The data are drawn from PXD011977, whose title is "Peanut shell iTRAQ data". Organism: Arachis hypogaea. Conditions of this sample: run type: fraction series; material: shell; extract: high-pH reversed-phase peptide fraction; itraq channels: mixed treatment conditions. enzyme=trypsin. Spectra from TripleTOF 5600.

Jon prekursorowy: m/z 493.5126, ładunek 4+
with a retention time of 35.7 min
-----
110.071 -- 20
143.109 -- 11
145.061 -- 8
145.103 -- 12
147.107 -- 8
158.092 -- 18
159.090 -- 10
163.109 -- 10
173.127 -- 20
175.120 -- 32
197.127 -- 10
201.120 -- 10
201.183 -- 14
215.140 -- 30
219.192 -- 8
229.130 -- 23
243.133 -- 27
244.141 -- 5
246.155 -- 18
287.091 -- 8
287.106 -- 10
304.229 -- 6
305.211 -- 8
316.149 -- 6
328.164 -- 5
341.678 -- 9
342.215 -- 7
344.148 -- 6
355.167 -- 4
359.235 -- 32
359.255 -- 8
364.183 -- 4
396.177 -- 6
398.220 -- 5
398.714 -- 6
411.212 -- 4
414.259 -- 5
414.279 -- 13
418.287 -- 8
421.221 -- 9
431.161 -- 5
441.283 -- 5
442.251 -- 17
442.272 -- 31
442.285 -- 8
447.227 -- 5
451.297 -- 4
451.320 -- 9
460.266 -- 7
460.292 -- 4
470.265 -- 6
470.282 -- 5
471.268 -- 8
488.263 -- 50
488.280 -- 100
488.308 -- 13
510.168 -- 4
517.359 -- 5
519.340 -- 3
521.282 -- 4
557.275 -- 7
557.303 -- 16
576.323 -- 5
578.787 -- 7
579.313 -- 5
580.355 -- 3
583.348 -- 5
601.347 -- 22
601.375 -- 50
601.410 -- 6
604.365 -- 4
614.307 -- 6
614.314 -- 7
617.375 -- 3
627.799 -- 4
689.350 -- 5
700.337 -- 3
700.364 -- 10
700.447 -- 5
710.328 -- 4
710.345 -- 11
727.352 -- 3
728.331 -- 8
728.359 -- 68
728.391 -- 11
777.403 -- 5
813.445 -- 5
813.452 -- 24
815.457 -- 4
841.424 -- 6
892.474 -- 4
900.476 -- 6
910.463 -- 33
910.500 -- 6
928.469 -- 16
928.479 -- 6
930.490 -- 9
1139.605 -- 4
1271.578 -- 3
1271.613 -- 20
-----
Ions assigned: {"y1": 175.120, "y2": 246.155, "y3": 359.235, "y4": 488.280, "y5": 601.375, "y6": 700.447, "y7": 815.457, "y8": 930.490, "b1": 442.272, "b2": 557.303, "b3": 614.314, "b4": 728.359, "b5": 841.424, "b5++": 421.221, "b6": 928.479, "b7++": 521.282, "b8++": 578.787, "b9": 1271.613, "y1-NH3": 158.092, "y2-NH3": 229.130, "y3-NH3": 342.215, "y4-H2O": 470.265, "y4-NH3": 471.268, "y5-H2O": 583.348, "b4-H2O": 710.345, "b6-H2O": 910.463, "b9-NH3++": 627.799, "a1": 414.279, "a4": 700.364, "a5": 813.445, "a6": 900.476, "internal IS-CO": 173.127, "internal IS": 201.120, "internal IE-CO": 215.140, "internal IE": 243.133, "internal SLD": 316.149, "internal LDD": 344.148, "imm. H": 110.071, "intact tag": 305.211}
Candidate: (itraq8)-HN(deam)GNISLDDVIEIAR
How sure: fairly high
Mods: an iTRAQ 8-plex tag on the N-terminus and deamidation on N2; Calculated monoisotopic mass: 1970.0376 Da; Share of listed intensity explained: 59%; Bonds covered: 14 of 14; Order not shown by the fragments: none